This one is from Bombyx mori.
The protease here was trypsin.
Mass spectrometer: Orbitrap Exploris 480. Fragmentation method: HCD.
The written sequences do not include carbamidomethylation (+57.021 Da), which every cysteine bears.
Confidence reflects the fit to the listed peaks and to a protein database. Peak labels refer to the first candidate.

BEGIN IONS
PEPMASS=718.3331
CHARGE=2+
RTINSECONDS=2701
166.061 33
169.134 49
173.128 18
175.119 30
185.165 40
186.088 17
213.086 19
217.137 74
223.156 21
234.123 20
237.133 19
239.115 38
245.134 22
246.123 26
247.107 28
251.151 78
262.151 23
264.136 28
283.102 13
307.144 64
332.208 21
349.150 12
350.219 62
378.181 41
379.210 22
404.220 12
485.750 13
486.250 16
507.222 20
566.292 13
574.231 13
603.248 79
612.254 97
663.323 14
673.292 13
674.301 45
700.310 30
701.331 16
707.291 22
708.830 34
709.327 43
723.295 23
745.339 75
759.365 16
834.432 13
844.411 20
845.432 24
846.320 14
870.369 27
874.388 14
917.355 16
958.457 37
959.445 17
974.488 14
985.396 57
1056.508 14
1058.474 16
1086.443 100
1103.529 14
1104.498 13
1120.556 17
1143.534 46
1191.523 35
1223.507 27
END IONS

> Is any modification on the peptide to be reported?
Modifications to report: none.

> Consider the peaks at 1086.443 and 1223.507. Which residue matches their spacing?
A difference of 137.064 is observed; it matches histidine (H), residue mass 137.059.

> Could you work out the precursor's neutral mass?
1434.652 Da; that is (m/z − 1.00728) times 2.

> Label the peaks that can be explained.
307.144  y2
378.181  y3
507.222  y4
723.295  y6
870.369  y7
985.396  y8
1086.443  y9
1223.507  y10
612.254  y10^2
350.219  b3
566.292  b5
1058.474  b9
603.248  y10-18^2
332.208  b3-18
185.165  a2
709.327  p-18^2

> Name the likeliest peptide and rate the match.
LVHTDFSEEACK
Reliability: very strong
Other contenders: none

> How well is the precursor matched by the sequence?
Error in ppm: +4.7 (calculated m/z 718.3297).

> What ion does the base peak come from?
The m/z 1086.443 peak is y9, meaning the last 9 residues (TDFSEEACK), charge 1+.

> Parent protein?
Bombyrin (Q95P97), residues 177 to 188.

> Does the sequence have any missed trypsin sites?
No site was missed.